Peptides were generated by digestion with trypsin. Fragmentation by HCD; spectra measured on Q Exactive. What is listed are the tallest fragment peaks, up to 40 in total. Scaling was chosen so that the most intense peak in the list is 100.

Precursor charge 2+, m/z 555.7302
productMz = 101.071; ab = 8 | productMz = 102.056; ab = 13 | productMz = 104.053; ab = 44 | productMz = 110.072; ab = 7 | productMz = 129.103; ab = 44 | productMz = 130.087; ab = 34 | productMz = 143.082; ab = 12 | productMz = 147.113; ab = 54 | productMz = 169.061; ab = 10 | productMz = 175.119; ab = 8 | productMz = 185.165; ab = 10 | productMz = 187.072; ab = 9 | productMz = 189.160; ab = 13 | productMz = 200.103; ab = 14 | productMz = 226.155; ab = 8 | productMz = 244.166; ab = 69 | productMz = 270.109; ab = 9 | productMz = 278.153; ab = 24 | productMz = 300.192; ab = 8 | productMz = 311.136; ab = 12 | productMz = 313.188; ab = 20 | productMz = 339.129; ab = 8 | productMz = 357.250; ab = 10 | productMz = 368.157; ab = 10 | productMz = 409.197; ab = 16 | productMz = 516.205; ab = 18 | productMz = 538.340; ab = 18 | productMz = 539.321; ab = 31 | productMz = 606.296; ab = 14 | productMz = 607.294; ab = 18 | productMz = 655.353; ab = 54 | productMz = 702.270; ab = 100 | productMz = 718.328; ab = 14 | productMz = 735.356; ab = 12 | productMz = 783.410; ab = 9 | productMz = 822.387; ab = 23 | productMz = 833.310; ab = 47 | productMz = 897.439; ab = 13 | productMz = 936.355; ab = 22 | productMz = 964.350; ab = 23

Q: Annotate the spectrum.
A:
  147.113 y_1
  278.153 y_2
  409.197 y_3
  516.205 b_4
  702.270 b_6
  833.310 b_7
  964.350 b_8
  129.103 y_1-H2O
  130.087 y_1-NH3
  936.355 a_8
  187.072 internal DA
  102.056 E immonium
  104.053 M immonium

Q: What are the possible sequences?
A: RDEDADMMK [98%]

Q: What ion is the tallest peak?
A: The m/z 702.270 peak is b_6, meaning the first 6 residues (RDEDAD), charge 1+.

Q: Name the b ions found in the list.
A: b4, b6, b7 and b8.